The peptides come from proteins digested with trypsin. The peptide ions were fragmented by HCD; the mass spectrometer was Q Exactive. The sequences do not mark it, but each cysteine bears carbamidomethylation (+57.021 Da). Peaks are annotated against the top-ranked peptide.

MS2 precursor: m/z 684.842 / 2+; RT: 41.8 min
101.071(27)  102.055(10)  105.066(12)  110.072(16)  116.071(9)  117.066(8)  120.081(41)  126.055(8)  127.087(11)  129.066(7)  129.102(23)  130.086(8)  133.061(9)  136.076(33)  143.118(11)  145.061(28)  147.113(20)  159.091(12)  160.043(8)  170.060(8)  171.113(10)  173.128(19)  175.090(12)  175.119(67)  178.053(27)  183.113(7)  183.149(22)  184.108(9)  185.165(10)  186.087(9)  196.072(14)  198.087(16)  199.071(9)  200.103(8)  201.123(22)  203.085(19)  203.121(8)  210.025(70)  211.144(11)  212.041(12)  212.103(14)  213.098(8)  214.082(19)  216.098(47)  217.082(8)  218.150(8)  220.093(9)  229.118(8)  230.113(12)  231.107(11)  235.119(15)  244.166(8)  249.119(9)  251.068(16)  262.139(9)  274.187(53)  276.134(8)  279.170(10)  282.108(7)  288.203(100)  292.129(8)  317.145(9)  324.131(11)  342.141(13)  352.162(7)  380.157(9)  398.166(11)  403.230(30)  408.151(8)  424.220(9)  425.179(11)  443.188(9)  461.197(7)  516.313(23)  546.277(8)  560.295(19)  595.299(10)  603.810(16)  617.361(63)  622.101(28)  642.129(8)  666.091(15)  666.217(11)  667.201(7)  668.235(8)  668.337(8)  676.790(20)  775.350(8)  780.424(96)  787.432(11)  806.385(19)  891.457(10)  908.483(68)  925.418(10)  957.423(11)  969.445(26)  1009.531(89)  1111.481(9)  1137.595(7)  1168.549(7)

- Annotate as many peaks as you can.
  [(101.071, "imm. Q"), (102.055, "imm. E"), (117.066, "a2"), (136.076, "imm. Y"), (145.061, "b2"), (175.119, "y1"), (214.082, "b3-18"), (274.187, "y2"), (317.145, "internal SQT"), (342.141, "b4-18"), (403.230, "y3"), (443.188, "b5-18"), (461.197, "b5"), (516.313, "y4"), (560.295, "y9-18^2+"), (603.810, "y10-18^2+"), (617.361, "y5"), (780.424, "y6"), (891.457, "y7-17"), (908.483, "y7"), (1009.531, "y8"), (1137.595, "y9")]

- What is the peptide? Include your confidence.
  * GSSQTQYTLEVR (confidence 0.99)

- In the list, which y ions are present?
  y1, y2, y3, y4, y5, y6, y7, y8 and y9.

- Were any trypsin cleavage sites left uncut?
  There are none.